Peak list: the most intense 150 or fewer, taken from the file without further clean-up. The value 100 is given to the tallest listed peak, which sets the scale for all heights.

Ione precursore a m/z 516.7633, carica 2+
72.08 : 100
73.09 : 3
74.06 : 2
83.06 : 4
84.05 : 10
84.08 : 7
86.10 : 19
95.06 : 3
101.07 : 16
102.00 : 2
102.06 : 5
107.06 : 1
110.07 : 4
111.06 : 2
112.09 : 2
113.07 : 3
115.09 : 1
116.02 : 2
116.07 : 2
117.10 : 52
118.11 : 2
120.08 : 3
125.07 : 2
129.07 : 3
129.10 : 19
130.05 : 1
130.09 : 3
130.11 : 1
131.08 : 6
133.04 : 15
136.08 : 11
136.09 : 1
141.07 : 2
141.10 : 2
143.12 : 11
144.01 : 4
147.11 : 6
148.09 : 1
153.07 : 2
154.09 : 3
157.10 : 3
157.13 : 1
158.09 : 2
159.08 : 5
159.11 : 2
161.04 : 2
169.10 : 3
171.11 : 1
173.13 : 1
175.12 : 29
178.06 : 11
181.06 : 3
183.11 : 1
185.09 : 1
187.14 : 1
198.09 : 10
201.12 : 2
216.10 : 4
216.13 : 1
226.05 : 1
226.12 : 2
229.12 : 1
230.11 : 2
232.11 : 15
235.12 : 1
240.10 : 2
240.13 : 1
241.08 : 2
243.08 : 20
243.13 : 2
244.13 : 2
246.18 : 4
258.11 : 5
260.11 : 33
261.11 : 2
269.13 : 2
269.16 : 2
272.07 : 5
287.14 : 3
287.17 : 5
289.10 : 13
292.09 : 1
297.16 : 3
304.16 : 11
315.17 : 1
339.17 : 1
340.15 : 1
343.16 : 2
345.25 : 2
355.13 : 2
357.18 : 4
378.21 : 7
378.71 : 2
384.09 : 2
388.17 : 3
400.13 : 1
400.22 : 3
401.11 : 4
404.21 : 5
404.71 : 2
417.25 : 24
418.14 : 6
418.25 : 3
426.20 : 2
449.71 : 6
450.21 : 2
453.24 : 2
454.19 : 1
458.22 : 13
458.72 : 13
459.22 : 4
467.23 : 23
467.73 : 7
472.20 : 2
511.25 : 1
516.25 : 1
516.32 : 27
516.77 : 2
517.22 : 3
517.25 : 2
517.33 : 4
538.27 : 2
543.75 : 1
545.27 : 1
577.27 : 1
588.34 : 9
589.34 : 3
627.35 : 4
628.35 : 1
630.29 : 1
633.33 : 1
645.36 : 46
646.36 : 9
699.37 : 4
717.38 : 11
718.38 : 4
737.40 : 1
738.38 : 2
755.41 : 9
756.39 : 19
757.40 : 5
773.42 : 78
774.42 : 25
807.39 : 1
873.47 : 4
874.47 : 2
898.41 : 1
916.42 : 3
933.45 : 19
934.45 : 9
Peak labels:
175.12 → y1+ +R
304.16 → y2+ +E
417.25 → y3+ +L
645.36 → y5+ +EV
773.42 → y6+ +Q
933.45 → y7+ +C(cam)
467.23 → y7++
260.11 → b2+ +VC(cam)
388.17 → b3+ +Q
158.09 → y1-NH3+
287.14 → y2-NH3+
400.22 → y3-NH3+
627.35 → y5-H2O+
755.41 → y6-H2O+
756.39 → y6-NH3+
378.21 → y6-H2O++
916.42 → y7-NH3+
458.22 → y7-H2O++
458.72 → y7-NH3++
232.11 → a2+
201.12 → internal EV-CO
229.12 → internal EV
230.11 → internal QE-CO
240.10 → internal QE-H2O
243.13 → internal LE
258.11 → internal QE
289.10 → internal C(cam)Q
339.17 → internal QEV-H2O
357.18 → internal QEV
418.14 → internal C(cam)QE
72.08 → immonium V
84.05 → immonium E-H2O
86.10 → immonium L/I
101.07 → immonium Q
102.06 → immonium E
112.09 → immonium R-NH3
133.04 → immonium C(cam)
73.09 → immonium V isotope
261.11 → b2+ isotope
378.71 → y6-H2O++ isotope
418.25 → y3+ isotope
459.22 → y7-NH3++ isotope
467.73 → y7++ isotope
628.35 → y5-H2O+ isotope
646.36 → y5+ isotope
757.40 → y6-NH3+ isotope
774.42 → y6+ isotope
934.45 → y7+ isotope
Suggested sequence: VC(cam)QEVLER (confidence 99%)
Modified residues: carbamidomethylation on C2; Elemental formula: C42H73N13O15S; Calculated monoisotopic mass: 1031.5070 Da; Precursor mass error: +4.9 ppm; Backbone bonds with an ion: 6 of 7; Precursor neutral mass: 1031.512 Da

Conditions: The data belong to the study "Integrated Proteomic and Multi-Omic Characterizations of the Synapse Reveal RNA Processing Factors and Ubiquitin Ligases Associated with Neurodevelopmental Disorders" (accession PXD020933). Organisms in this study: Homo sapiens and Mus musculus. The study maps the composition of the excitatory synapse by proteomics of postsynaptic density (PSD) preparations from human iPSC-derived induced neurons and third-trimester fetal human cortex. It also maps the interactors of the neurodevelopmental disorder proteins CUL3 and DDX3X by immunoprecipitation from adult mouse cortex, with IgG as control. Digestion of the proteins employed trypsin. The fragmentation method was HCD, and the measurements were made on Q Exactive.